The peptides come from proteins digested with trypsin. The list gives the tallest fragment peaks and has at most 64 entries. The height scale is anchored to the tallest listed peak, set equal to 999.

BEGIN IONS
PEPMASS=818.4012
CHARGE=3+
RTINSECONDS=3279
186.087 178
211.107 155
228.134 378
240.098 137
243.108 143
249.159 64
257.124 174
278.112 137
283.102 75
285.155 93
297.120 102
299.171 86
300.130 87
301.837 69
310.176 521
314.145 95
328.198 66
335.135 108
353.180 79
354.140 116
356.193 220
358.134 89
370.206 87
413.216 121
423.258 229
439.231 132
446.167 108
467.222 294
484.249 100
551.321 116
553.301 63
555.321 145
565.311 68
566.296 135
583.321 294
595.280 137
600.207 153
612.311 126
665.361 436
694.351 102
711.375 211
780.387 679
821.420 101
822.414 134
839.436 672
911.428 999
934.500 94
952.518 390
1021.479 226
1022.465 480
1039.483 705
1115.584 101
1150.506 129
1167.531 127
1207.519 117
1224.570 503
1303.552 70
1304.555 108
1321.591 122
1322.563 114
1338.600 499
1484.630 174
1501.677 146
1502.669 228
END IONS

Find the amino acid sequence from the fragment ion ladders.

Precursor neutral mass is 2452.182 Da (m/z 818.4012, charge state 3+).

y fragments, read from the C-terminus, starting with one water and one proton (19.018):
y2 310.176: +291.158 = a gap, perhaps K + Y
y3 423.258: +113.082 = L/I
y4 551.321: +128.063 = Q
y5 665.361: +114.040 = N
y6 780.387: +115.026 = D
y7 911.428: +131.041 = M
y8 1039.483: +128.055 = Q
y9 1167.531: +128.048 = Q
y10 1224.570: +57.039 = G
y11 1338.600: +114.030 = N
y12 1501.677: +163.077 = Y
The whole peptide (MH+) lies 951.51 above the last y ion, matching a stretch that the mass alone does not identify

For the b series, read from the N-terminus and start from a proton (1.007):
b2 228.134: +227.127 = a gap, perhaps A + R, or L/I + N, or Q + V
b3 285.155: +57.021 = G
b4 413.216: +128.061 = Q
b6 583.321: +170.105 = a gap, perhaps A + V, or G + L/I
b7 711.375: +128.054 = Q
b8 839.436: +128.061 = Q
b9 952.518: +113.082 = L/I
b10 1115.584: +163.066 = Y

Sequence with mass gaps: [gap 227.127]GQ[gap 170.105]QQLYNGQQMDNQL[gap 291.158]. Leu and Ile weigh the same, so both are written L.

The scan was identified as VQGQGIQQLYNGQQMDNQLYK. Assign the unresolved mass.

227.127 Da is VQ, whose residues add up to 227.127.
170.105 Da is GI, whose residues add up to 170.106.
291.158 Da is YK, whose residues add up to 291.158.
Peptide mass: 2452.181 Da (calculated).

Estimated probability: 99%
Fragment annotation: 911.428 y7 | 1039.483 y8 | 780.387 y6 | 839.436 b8 | 310.176 y2 | 1224.570 y10 | 1338.600 y11 | 1022.465 y8-NH3 | 665.361 y5 | 952.518 b9 | 228.134 b2 | 583.321 b6 | 423.258 y3 | 1502.669 y12 isotope | 1021.479 y8-H2O | 356.193 int(NQL) | 711.375 b7 | 186.087 int(QG) | 1484.630 y12-NH3 | 257.124 int(QQ) | 211.107 b2-NH3 | 1501.677 y12 | 555.321 a6 | 243.108 int(NQ) | 278.112 int(YN) | 566.296 b6-NH3 | 822.414 b8-NH3 | 1150.506 y9-NH3 | 1167.531 y9 | 1321.591 y11-NH3 | 413.216 b4 | 551.321 y4 | 335.135 int(YNG) | 694.351 b7-NH3 | 1115.584 b10 | 821.420 b8-H2O | 314.145 int(QGQ) | 934.500 b9-H2O | 285.155 b3 | 358.134 int(DNQ) | 300.130 int(NGQ) | 370.206 int(IQQ) | 299.171 int(QGI) | 565.311 b6-H2O